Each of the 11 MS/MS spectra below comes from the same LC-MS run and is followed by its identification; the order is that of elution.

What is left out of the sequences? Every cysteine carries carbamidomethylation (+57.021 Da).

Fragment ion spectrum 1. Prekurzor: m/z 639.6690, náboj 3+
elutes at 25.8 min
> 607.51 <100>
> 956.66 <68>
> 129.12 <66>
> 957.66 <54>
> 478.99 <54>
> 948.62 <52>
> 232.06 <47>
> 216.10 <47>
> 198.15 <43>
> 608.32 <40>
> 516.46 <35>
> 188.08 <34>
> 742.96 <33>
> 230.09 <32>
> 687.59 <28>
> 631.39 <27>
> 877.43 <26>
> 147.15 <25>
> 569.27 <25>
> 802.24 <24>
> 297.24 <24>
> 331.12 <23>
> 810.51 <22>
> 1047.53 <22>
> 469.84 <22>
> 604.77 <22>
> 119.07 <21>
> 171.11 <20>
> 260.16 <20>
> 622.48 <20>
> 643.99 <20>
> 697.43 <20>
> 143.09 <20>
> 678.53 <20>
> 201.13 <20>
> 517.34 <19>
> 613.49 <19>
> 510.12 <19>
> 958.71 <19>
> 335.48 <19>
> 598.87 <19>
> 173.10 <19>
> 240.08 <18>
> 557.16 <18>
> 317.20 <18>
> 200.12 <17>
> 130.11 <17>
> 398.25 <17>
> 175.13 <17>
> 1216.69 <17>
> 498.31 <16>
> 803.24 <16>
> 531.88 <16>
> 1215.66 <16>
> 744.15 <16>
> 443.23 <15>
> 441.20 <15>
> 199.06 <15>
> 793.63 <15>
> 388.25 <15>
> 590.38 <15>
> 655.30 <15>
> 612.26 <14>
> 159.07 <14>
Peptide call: NTVTQSASGDPEVDKKIK (99%)
Calculated monoisotopic mass: 1915.9851 Da
Share of listed intensity explained: 36%
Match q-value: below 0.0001
Protein match: Eukaryotic translation initiation factor 2A (Eif2a, Q8BJW6)
Stretches of unproven order: N1-T2, T4-Q5, S6-A7, S8-D10, P11-D14
Annotated peaks:
129.12,y1-H2O
147.15,y1
188.08,a2
198.15,b2-H2O
216.10,b2
260.16,y2
297.24,b3-H2O
388.25,y3 or a4
398.25,b4-H2O
478.99,y8++
516.46,y4
613.49,y5-H2O
631.39,b6 or y5
643.99,b13++ or y12++
678.53,y13-H2O++
687.59,y13++
802.24,y15++
956.66,y8
1215.66,y11

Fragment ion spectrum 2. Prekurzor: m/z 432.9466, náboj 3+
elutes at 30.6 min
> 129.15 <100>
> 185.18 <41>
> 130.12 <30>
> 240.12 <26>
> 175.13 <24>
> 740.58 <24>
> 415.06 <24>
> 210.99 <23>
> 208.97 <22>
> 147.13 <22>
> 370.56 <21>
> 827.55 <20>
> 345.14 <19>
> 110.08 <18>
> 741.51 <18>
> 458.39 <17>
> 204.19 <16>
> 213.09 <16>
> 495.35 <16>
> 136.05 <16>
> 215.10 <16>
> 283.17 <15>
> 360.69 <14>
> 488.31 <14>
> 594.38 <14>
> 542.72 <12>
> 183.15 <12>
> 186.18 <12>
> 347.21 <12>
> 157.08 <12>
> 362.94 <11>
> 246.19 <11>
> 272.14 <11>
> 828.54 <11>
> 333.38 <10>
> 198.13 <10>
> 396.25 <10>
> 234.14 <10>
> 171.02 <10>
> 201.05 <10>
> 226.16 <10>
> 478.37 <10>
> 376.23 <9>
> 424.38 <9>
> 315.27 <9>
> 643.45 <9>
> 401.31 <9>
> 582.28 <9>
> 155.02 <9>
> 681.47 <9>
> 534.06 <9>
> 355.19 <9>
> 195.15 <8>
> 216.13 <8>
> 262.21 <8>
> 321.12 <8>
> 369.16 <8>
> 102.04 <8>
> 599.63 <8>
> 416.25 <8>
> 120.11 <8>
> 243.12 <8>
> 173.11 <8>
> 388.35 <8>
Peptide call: VLEKSPGKLVVK (99%)
Calculated monoisotopic mass: 1295.8177 Da
Share of listed intensity explained: 34%
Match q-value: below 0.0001
Protein match: Methyl-CpG-binding protein 2 (Mecp2, Q9Z2D6)
Stretches of unproven order: G7-K8
Annotated peaks:
129.15,y1-H2O
147.13,y1
173.11,y3++
185.18,a2
195.15,b2-H2O
213.09,b2
246.19,y2
345.14,y3
458.39,y4
478.37,y9++
599.63,y11++
643.45,y6
740.58,y7
827.55,y8
828.54,y8 isotope

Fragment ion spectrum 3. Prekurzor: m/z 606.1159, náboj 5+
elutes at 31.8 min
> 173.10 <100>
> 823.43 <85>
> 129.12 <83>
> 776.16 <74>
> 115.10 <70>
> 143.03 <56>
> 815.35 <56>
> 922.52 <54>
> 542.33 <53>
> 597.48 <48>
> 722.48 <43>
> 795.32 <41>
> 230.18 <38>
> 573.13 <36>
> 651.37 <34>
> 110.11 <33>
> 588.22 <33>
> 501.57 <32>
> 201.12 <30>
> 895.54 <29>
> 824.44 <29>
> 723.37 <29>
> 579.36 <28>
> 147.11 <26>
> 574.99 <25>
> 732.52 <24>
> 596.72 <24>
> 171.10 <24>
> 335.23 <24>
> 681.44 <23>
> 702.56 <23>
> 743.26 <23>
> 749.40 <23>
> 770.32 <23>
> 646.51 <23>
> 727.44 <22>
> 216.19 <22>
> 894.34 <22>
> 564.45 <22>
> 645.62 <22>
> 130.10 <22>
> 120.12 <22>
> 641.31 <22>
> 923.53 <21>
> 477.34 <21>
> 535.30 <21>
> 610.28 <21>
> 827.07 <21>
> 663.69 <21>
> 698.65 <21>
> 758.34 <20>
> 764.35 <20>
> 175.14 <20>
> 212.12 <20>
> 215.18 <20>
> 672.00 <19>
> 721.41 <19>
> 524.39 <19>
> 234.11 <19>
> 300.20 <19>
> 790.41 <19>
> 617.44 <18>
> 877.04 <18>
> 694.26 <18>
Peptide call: AASLGSSQPSRPHVGEAATATKVTASSAATSK (90%)
Calculated monoisotopic mass: 3025.5429 Da
Share of listed intensity explained: 39%
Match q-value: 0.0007
Protein match: Calpastatin (Cast, P51125)
Stretches of unproven order: L4-Q8, P9-K22
Annotated peaks:
110.11,imm. H
115.10,a2
129.12,y1-H2O
143.03,b2
147.11,y1
212.12,b3-H2O
216.19,y2-H2O
230.18,b3
234.11,y2
335.23,y3
477.34,y5
564.45,y6
651.37,y7
722.48,y8
776.16,y24+++
823.43,y9
824.44,y9 isotope
922.52,y10
923.53,y10 isotope

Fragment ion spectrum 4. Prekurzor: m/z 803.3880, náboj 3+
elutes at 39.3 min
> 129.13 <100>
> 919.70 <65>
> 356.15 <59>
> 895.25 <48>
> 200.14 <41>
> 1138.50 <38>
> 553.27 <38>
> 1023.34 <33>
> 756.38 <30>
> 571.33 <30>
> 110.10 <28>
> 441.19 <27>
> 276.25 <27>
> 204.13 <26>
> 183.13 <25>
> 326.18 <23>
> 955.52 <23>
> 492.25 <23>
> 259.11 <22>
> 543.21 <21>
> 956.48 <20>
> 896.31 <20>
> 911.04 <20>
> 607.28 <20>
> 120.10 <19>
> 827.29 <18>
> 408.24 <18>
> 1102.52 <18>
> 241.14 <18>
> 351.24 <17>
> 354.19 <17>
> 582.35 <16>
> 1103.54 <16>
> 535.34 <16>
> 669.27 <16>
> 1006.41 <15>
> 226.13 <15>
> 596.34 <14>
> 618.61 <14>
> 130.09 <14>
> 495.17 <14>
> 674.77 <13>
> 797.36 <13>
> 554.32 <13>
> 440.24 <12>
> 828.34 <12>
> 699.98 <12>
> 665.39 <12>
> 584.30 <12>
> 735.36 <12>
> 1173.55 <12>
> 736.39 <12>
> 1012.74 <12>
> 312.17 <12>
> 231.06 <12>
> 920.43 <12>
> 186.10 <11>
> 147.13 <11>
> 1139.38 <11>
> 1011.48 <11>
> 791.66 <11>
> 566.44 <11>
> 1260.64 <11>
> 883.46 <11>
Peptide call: EEAKLPQQSHSAFGAASSSSGFGK (99%)
Calculated monoisotopic mass: 2407.1404 Da
Share of listed intensity explained: 51%
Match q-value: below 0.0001
Protein match: ATP-dependent RNA helicase DDX42 (Ddx42, Q810A7)
Stretches of unproven order: A3-L5, P6-S9, G14-A15
Annotated peaks:
110.10,imm. H
120.10,imm. F
129.13,y1-H2O
147.13,y1
186.10,y2-H2O
204.13,y2
231.06,a2
241.14,b2-H2O
259.11,b2
312.17,b3-H2O
351.24,y3
408.24,y4
440.24,b4-H2O
441.19,b4-NH3
495.17,y5
553.27,b5-H2O
571.33,b5
582.35,y6
618.61,b11++
669.27,y7
756.38,y8
791.66,b15++
797.36,precursor-H2O+++
827.29,y9 or b16++
919.70,y19++
955.52,y11
1011.48,b9
1102.52,y12
1103.54,y12 isotope
1173.55,y13
1260.64,y14

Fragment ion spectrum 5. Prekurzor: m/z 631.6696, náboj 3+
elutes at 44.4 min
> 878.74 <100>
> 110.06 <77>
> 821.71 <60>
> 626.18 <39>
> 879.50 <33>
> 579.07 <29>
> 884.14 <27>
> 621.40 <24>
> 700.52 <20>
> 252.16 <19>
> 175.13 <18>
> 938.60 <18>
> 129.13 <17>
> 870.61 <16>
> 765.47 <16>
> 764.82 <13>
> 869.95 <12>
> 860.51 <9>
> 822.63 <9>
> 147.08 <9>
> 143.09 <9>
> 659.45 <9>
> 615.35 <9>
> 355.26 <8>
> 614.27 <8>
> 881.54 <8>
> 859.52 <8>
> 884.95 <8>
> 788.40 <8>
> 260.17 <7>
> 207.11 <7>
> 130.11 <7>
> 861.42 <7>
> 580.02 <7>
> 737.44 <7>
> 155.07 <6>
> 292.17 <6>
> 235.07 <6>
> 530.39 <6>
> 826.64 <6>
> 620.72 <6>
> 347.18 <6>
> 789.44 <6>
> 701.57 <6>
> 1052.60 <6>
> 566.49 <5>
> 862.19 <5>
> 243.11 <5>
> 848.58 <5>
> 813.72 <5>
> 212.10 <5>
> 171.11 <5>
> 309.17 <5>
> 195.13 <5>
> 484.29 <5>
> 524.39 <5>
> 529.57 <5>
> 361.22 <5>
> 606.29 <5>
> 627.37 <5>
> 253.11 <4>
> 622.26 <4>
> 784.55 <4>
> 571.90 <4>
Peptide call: HNLEQDLVREELNKR (99%)
Calculated monoisotopic mass: 1891.9864 Da
Share of listed intensity explained: 47%
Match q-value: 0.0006
Protein match: Serine/threonine-protein kinase TAO1 (Taok1, Q5F2E8)
Stretches of unproven order: Q5-D6, L7-R9, L12-K14
Annotated peaks:
110.06,imm. H
175.13,y1
235.07,b2-NH3
252.16,b2
347.18,b3-H2O
530.39,y4
579.07,y9++
659.45,y5
700.52,y11++
737.44,b6
764.82,y12++
788.40,y6
821.71,y13++
869.95,y14-NH3++ or y14-H2O++
878.74,y14++

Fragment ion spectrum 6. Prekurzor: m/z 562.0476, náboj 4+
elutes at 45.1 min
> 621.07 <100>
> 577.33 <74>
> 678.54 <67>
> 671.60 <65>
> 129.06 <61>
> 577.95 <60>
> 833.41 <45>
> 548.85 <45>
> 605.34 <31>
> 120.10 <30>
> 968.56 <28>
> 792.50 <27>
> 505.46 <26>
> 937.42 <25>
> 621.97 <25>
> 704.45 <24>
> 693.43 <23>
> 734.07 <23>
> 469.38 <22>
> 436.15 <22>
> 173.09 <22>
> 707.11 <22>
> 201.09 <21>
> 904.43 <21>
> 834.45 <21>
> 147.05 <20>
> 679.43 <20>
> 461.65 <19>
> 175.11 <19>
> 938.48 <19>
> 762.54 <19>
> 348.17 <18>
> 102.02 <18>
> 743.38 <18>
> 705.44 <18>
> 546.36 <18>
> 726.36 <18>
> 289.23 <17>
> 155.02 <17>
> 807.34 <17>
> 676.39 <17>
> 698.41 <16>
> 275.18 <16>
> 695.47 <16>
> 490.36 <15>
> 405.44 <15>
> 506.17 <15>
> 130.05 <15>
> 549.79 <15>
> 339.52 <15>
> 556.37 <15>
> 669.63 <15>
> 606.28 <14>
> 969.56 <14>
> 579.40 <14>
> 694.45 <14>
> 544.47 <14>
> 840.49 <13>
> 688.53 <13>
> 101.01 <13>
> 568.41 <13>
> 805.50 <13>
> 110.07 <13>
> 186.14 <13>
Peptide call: ADRYVVEATSGSSLNPGLRPR (99%)
Calculated monoisotopic mass: 2244.1611 Da
Share of listed intensity explained: 38%
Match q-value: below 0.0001
Protein match: Synaptopodin 2-like protein (Synpo2l, Q8BWB1)
Stretches of unproven order: A1-Y4, S13-L14, P16-P20
Annotated peaks:
175.11,y1
405.44,y7++
505.46,y9++
506.17,b4
548.85,y10++
577.33,y11++
605.34,b5
606.28,b5 isotope
621.07,y12++
671.60,y13++
695.47,y6
704.45,b6
707.11,y14++
792.50,y7-NH3
833.41,b7
834.45,b7 isotope
904.43,b8

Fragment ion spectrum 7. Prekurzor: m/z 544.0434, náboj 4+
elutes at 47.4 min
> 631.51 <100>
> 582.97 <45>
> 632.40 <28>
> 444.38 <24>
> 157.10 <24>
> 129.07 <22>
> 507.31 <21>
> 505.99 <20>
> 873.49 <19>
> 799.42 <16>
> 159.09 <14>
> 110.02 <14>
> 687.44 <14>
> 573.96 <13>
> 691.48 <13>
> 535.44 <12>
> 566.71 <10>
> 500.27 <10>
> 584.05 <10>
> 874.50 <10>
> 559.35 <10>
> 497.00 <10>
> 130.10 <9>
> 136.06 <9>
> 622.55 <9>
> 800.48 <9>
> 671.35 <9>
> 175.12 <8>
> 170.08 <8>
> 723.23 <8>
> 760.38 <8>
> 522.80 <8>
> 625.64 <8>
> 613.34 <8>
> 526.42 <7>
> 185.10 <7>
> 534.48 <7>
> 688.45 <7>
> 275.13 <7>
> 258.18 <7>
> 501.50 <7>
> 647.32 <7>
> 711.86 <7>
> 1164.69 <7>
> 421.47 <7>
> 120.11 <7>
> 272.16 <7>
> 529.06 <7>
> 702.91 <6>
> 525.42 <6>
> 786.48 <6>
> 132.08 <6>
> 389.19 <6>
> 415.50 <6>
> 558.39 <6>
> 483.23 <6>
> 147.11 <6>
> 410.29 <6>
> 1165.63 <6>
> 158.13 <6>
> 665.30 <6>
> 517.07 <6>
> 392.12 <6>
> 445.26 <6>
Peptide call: WLKEGGQLPPGHSVQDGVLR (99%)
Calculated monoisotopic mass: 2172.1440 Da
Share of listed intensity explained: 53%
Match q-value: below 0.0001
Protein match: Basement membrane-specific heparan sulfate proteoglycan core protein (Hspg2, Q05793)
Stretches of unproven order: W1-G6, G17-L19
Annotated peaks:
110.02,imm. H
157.10,y1-H2O
159.09,imm. W
175.12,y1
272.16,a2
410.29,b3-H2O
444.38,y4
445.26,y4 isotope
505.99,y9++
525.42,y10-H2O++
534.48,y10++
559.35,y5
582.97,y11++ or y17+++
622.55,y12-H2O++
631.51,y12++
671.35,b6
687.44,y6
688.45,y6 isotope
786.48,y7
799.42,b7
800.48,b7 isotope
873.49,y8
874.50,y8 isotope
1164.69,y11
1165.63,y11 isotope

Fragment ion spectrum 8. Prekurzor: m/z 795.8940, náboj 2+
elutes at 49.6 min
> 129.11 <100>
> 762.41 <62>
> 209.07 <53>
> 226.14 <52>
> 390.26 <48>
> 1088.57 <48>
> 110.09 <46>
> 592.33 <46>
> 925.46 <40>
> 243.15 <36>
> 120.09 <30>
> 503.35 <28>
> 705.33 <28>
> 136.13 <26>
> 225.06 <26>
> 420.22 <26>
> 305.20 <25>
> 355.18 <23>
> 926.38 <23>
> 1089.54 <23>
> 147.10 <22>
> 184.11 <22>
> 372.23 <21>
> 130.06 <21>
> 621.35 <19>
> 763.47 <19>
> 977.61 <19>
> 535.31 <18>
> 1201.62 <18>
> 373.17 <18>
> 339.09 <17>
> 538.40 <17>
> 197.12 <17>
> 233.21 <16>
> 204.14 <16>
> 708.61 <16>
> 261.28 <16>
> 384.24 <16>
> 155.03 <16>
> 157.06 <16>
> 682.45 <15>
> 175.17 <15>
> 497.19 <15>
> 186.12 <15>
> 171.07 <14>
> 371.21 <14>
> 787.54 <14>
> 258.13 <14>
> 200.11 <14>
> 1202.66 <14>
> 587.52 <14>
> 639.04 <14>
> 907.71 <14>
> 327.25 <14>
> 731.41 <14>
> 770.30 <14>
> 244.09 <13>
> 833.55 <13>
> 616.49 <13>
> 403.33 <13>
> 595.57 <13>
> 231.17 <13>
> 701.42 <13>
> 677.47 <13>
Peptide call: NKFIYYGIGDDTGK (99%)
Calculated monoisotopic mass: 1589.7726 Da
Share of listed intensity explained: 53%
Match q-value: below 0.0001
Protein match: Interferon-activable protein 204 (Ifi204, P0DOV2)
Stretches of unproven order: N1-K2
Annotated peaks:
120.09,imm. F
129.11,y1-H2O
136.13,imm. Y
147.10,y1
186.12,y2-H2O
204.14,y2
226.14,b2-NH3
243.15,b2
305.20,y3
372.23,b3-H2O
390.26,b3
420.22,y4
503.35,b4
535.31,y5
592.33,y6
705.33,y7
762.41,y8
763.47,y8 isotope
925.46,y9
926.38,y9 isotope
1088.57,y10
1089.54,y10 isotope
1201.62,y11
1202.66,y11 isotope

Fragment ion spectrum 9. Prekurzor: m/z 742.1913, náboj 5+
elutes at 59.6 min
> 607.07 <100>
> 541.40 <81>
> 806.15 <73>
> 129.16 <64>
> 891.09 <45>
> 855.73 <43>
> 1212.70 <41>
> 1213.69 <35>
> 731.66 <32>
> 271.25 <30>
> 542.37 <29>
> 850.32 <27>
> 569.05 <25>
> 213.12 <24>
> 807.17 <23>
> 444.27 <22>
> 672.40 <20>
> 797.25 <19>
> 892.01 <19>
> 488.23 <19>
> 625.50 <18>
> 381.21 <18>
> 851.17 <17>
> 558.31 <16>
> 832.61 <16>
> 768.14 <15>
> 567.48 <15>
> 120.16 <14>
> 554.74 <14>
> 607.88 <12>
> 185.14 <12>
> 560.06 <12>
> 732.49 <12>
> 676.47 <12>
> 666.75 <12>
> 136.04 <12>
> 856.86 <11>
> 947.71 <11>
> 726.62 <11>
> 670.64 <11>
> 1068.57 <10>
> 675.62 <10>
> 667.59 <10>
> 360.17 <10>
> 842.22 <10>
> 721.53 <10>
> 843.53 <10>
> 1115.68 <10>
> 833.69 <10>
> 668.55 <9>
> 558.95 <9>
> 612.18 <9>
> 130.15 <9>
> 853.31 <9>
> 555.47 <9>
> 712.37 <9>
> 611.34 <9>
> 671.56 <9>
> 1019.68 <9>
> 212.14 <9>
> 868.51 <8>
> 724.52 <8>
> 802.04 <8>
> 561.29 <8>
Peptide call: KLEEERHTLITEMVALNPDFKPPADYKPPATR (90%)
Calculated monoisotopic mass: 3705.9189 Da
Share of listed intensity explained: 51%
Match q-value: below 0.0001
Protein match: Splicing factor 1 (Sf1, Q64213)
Stretches of unproven order: K1-L9, T11-M13, L16-P18, D19-K21, P23-D25, Y26-K27, P29-R32
Annotated peaks:
120.16,imm. F
136.04,imm. Y
271.25,y5++
444.27,y4
541.40,y5
542.37,y5 isotope
558.31,y10++
569.05,b9++
607.07,y11++
611.34,b5-H2O
625.50,b10++
802.04,y14++
806.15,b13++
832.61,y7
833.69,y7 isotope
855.73,b14++
891.09,b15++
947.71,b16++ or y8
1115.68,y10
1212.70,y11
1213.69,y11 isotope

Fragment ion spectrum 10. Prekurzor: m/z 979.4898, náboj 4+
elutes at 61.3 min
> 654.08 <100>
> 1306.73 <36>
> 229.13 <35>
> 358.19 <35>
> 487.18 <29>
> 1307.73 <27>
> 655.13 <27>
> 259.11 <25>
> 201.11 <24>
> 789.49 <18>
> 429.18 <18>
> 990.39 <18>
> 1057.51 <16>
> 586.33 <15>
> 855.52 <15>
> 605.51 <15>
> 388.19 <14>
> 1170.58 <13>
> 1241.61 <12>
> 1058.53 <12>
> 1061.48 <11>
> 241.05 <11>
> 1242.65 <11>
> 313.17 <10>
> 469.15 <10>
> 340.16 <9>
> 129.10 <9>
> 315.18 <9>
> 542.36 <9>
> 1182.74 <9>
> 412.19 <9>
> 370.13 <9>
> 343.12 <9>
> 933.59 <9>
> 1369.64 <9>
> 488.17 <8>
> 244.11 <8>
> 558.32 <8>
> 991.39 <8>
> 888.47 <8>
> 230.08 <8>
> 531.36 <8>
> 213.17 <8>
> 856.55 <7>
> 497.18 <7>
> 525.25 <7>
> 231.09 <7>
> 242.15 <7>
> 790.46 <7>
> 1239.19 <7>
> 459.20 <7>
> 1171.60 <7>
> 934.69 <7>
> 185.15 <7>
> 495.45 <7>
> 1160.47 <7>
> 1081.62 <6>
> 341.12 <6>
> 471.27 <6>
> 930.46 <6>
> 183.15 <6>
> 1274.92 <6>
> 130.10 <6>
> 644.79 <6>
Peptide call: VEEEVINDQALQALSDSLGTRQPDPPSHVSQAEQVK (90%)
Calculated monoisotopic mass: 3913.9294 Da
Share of listed intensity explained: 51%
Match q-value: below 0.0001
Protein match: Calpastatin (Cast, P51125)
Stretches of unproven order: V1-E2, I6-A10, L11-T20, R21-D24, P26-H28, S30-K36
Annotated peaks:
129.10,y1-H2O
201.11,a2
229.13,b2
244.11,b4++
340.16,b3-H2O
358.19,b3
459.20,a4
469.15,b4-H2O
487.18,b4
488.17,b4 isotope
558.32,a5
586.33,b5
605.51,y11++
654.08,y12++
789.49,y7
790.46,y7 isotope
888.47,y8
930.46,y26+++
1057.51,b20++
1306.73,y12
1307.73,y12 isotope

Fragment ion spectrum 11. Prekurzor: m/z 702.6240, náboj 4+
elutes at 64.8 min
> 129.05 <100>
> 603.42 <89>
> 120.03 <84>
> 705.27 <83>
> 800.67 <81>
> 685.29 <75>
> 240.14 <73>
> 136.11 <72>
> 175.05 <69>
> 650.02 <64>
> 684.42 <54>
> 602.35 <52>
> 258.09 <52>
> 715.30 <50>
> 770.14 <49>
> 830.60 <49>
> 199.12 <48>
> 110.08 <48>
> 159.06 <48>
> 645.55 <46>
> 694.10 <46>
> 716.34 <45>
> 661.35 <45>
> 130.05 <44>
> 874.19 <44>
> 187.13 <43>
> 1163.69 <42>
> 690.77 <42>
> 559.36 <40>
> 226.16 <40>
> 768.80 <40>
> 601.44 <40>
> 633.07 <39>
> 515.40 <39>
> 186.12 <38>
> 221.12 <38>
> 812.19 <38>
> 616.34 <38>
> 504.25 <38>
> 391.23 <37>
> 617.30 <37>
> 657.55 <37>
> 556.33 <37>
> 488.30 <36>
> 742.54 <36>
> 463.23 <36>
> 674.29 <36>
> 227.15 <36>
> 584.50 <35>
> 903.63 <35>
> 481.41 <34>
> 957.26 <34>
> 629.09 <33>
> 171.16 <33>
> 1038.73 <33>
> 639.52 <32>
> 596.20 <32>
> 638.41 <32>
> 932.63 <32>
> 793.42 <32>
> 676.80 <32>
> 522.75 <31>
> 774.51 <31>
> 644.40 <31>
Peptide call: GSLIITFDVDFPKEQLTEEAKEGIK (90%)
Calculated monoisotopic mass: 2806.4640 Da
Share of listed intensity explained: 14%
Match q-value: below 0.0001
Protein match: DnaJ homolog subfamily B member 11 (Dnajb11, Q99KV1)
Stretches of unproven order: G1-L3, I4-F7, D8-D10, P12-T17, A20-K25
Annotated peaks:
120.03,imm. F
258.09,b3
645.55,y6
774.51,y7
800.67,y14++
874.19,y15++
903.63,y8
1038.73,y18++

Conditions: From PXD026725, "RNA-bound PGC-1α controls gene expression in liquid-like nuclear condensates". Origin (species): Mus musculus. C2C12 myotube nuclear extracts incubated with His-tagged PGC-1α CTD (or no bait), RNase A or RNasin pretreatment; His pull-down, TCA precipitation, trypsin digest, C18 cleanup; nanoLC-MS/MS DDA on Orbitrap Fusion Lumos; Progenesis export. Digestion of the proteins employed trypsin. The fragment scans are low resolution (about ±0.5 m/z).